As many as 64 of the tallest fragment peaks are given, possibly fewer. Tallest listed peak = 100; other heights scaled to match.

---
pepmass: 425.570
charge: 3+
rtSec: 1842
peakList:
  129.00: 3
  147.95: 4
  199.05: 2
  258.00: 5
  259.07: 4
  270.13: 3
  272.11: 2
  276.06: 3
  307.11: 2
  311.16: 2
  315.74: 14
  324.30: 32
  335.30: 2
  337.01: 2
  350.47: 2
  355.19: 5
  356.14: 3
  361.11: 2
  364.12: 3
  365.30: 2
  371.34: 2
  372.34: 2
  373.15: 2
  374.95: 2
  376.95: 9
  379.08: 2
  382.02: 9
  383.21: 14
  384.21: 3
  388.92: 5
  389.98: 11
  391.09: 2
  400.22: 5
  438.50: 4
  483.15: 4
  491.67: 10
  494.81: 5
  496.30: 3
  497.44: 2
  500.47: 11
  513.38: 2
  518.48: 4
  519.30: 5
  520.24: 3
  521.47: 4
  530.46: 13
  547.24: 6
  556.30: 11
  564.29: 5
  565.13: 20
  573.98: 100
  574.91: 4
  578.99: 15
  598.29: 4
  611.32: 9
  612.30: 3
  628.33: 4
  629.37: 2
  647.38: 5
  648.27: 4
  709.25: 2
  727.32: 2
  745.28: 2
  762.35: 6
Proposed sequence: KSALIDKKDQE (firm, 99%)
Monoisotopic mass: 1273.6878 Da
Share of listed intensity explained: 56%
Bond coverage: 9 of 10
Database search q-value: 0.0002
From protein: Sporulation-specific protein 15 (spo15, Q10411)
Observed mass: 1273.688 Da
Order not shown by the fragments: K8-D9
Assigned peaks: 147.95 is y(1)+, 276.06 is y(2)+, 324.30 is y(5)++, 376.95 is b(10)+++ or y(10)-H2O+++, 382.02 is y(6)++, 383.21 is b(4)-NH3+ or y(10)+++, 400.22 is b(4)+, 491.67 is b(9)-H2O++ or b(9)-NH3++, 494.81 is y(8)++, 500.47 is b(9)++, 513.38 is b(5)+, 519.30 is y(4)+, 530.46 is y(9)++, 573.98 is y(10)++, 611.32 is b(6)-NH3+, 612.30 is b(6)-NH3+ isotope, 628.33 is b(6)+, 647.38 is y(5)+, 762.35 is y(6)+

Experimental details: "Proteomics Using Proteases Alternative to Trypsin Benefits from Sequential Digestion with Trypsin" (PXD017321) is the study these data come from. This one is from Schizosaccharomyces pombe OY26. Experimental condition: strain: oy26; material: whole cell lysate; extract: in-gel digest with GluC. The peptides come from proteins digested with Glu-C. Spectra from LTQ Orbitrap Elite, fragmentation method CID. Fragments were measured at unit resolution, so match them within 0.5 m/z.